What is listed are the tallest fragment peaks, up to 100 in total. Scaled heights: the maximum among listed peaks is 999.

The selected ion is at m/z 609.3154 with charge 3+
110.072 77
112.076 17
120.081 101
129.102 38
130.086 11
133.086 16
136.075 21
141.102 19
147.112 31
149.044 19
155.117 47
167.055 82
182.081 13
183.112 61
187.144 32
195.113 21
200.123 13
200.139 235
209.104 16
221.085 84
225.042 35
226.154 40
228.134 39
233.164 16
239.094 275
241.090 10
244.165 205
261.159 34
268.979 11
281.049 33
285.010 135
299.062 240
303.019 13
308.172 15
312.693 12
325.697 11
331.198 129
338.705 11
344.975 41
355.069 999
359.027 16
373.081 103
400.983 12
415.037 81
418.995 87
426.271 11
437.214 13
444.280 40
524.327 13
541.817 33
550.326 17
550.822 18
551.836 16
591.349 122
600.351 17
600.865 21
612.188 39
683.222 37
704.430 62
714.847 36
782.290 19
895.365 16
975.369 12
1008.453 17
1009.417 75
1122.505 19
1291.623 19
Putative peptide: NIVAHEDDDLLFLSPK
Estimated probability: 0.99
Modifications: none | Chemical formula: C82H128N20O27 | Monoisotopic mass: 1824.9258 Da | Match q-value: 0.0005 | From protein: N-acetylglucosaminylphosphatidylinositol deacetylase (AFUA_8G00630, Q4WB08) | Precursor neutral mass: 1824.924 Da | Termini: one end was not made by the enzyme
Explained peaks: 147.112 y(1), 244.165 y(2), 331.198 y(3), 444.280 y(4), 591.349 y(5), 704.430 y(6), 1291.623 y(11), 714.847 y(12)²⁺, 228.134 b(2), 1009.417 b(9), 1122.505 b(10), 129.102 y(1)-H2O, 130.086 y(1)-NH3, 226.154 y(2)-H2O, 426.271 y(4)-H2O, 200.139 a(2), 308.172 int. VAH, 437.214 int. VAHE, 110.072 imm(H), 120.081 imm(F)

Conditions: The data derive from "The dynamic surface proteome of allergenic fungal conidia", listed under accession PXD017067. The peptides result from digestion with trypsin. Acquired on Q Exactive.